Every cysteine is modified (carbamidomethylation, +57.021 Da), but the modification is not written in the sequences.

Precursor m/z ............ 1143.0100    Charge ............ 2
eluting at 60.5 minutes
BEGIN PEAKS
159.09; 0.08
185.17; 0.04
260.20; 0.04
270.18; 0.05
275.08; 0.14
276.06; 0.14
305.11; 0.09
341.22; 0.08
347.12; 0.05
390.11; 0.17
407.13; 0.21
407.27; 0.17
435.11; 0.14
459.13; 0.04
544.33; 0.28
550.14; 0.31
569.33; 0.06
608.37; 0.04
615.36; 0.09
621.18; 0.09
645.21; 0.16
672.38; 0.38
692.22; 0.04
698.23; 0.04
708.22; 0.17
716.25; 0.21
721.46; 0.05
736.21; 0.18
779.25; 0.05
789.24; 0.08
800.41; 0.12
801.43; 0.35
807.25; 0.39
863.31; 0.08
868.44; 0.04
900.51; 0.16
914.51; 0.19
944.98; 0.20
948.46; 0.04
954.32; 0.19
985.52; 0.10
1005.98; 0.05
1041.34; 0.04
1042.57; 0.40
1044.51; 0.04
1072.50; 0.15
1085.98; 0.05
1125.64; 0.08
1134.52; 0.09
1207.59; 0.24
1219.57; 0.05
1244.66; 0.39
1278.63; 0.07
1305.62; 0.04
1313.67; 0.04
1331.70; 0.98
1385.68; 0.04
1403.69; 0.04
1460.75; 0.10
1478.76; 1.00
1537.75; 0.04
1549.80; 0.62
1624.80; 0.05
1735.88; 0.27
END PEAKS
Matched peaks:
- 159.09: imm W
- 260.20: y2
- 275.08: CGG internal
- 276.06: b2
- 347.12: CW internal
- 390.11: b4
- 407.27: y3
- 435.11: CGGC internal
- 544.33: y4
- 550.14: b5
- 615.36: y5
- 672.38: y6
- 708.22: a6
- 736.21: b6
- 789.24: b7-H2O
- 801.43: y7
- 807.25: b7
- 868.44: y16(2+)
- 914.51: y8
- 948.46: y17(2+)
- 954.32: b8
- 1042.57: y10
- 1244.66: y12
- 1313.67: y13-H2O
- 1331.70: y13
- 1460.75: y14-H2O
- 1478.76: y14
- 1549.80: y15
- 1735.88: y16
Likeliest peptide: DCGGCWAFSTTGAIEGAHFIK
How sure: very high, 99%
Modifications: only the fixed ones
Precursor error: +0.6 ppm
Cleavages seen: 15 of 20
From protein: Uncharacterized protein (PSYICH_LOCUS13381, A0A9P0GET6)
Protein positions: 133-153
Species: Psylliodes chrysocephalus
Measured neutral mass: 2284.005 Da
Order not fixed by the main ion series: D1-C2, G12-A13, I20-K21

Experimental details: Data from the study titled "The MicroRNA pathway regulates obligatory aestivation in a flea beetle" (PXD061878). The analysed material came from Psylliodes chrysocephalus. Sample conditions: material: whole body, adult females (pool of 4). The peptides result from digestion with trypsin. The fragmentation method was HCD, and the measurements were made on Q Exactive.